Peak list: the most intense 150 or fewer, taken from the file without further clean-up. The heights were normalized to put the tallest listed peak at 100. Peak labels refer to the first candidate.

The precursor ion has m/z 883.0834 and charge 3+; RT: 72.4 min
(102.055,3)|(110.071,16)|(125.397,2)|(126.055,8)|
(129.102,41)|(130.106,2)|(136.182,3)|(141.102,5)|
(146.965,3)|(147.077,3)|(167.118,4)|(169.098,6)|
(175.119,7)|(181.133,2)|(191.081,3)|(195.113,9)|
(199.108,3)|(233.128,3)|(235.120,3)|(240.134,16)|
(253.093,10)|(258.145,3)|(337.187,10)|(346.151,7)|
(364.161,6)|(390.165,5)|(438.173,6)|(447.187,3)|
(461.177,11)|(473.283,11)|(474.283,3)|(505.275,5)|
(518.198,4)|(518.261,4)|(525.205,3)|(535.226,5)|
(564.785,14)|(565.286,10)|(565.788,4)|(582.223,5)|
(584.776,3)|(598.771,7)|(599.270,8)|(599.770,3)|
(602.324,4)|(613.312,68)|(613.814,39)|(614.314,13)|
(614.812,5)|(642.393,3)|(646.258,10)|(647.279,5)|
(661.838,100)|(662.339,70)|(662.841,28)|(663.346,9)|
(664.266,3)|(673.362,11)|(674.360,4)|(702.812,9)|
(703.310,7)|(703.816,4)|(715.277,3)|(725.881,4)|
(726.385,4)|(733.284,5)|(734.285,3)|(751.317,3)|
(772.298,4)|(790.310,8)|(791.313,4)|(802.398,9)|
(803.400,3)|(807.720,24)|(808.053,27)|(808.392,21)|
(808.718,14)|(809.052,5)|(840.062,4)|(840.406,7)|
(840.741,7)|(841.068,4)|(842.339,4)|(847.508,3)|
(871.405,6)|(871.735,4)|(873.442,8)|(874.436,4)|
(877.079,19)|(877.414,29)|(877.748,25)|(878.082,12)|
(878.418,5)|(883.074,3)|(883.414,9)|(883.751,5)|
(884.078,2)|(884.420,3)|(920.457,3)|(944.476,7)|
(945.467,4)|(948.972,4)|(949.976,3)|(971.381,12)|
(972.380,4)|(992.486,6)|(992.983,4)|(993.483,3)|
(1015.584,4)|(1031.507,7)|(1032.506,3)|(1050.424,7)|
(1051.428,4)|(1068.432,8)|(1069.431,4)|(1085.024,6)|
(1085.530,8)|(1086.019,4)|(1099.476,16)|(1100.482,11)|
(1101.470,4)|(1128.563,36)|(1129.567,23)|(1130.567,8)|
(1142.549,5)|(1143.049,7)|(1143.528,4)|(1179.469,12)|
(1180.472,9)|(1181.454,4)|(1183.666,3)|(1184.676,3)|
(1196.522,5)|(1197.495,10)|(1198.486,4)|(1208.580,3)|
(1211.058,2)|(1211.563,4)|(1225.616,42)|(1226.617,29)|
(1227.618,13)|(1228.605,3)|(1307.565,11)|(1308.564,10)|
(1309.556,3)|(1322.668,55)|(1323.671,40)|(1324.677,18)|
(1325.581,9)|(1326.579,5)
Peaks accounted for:
102.055,a1
110.071,immonium H
167.118,internal PP-28
175.119,y1
195.113,internal PP
199.108,a2
235.120,internal PH
240.134,internal EK-18
253.093,internal HD
258.145,internal EK
337.187,y6^2
346.151,b3-18
364.161,b3
390.165,internal PYE
438.173,internal HDGQ
447.187,internal GPYE
461.177,b4-18
473.283,y4
474.283,y4 iso1
518.198,b5-18
518.261,internal PYEK
535.226,internal PHDGQ
564.785,y11^2
565.286,y11^2 iso1
565.788,y11^2 iso2
602.324,y5
613.312,y12^2
613.814,y12^2 iso1
614.314,y12^2 iso2
614.812,y12^2 iso3
646.258,b6-18
661.838,y13^2
662.339,y13^2 iso1
662.841,y13^2 iso2
663.346,y13^2 iso3
664.266,b6
673.362,y6
674.360,y6 iso1
702.812,b13-18^2
703.310,b13-18^2 iso1
703.816,b13-18^2 iso2
725.881,y14^2
726.385,y14^2 iso1
733.284,b7-18
734.285,b7-18 iso1
790.310,b8-18
791.313,b8-18 iso1
802.398,y7
803.400,y7 iso1
807.720,y23^3
808.053,y23^3 iso1
808.392,y23^3 iso2
873.442,y8
877.079,precursor-18^3
877.414,precursor-18^3 iso1
877.748,precursor-18^3 iso2
878.082,precursor-18^3 iso3
920.457,y17^2
944.476,y9
948.972,y18^2
992.486,y19^2
992.983,y19^2 iso1
993.483,y19^2 iso2
1031.507,y10
1032.506,y10 iso1
1050.424,b10-18
1051.428,b10-18 iso1
1068.432,b10
1069.431,b10 iso1
1085.024,y21^2
1085.530,y21^2 iso1
1128.563,y11
1129.567,y11 iso1
1130.567,y11 iso2
1142.549,y22^2
1143.049,y22^2 iso1
1179.469,b11-18
1180.472,b11-18 iso1
1197.495,b11
1208.580,y12-17
1211.058,y23^2
1211.563,y23^2 iso1
1225.616,y12
1226.617,y12 iso1
1227.618,y12 iso2
1307.565,b12-18
1308.564,b12-18 iso1
1322.668,y13
1323.671,y13 iso1
1324.677,y13 iso2
1325.581,b12
1326.579,b12 iso1
Assignment: EPHDGQSGPYEKPPPSAAEAEGLQR (confidence 99%)
Modifications: none | Precursor mass error: -1.0 ppm | Share of listed intensity explained: 79%

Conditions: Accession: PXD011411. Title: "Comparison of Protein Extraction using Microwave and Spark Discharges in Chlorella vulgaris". Sample origin: Chlorella vulgaris. The study compares protein extraction from the green alga Chlorella vulgaris by classical microwave treatment and by a self-developed spark discharge (plasma), and looks at protein modifications to judge which method is gentler. Proteins were recovered from the supernatant and the pellet, processed either directly after treatment or after 2 h incubation on ice. enzyme=trypsin. These are HCD spectra acquired on Q Exactive.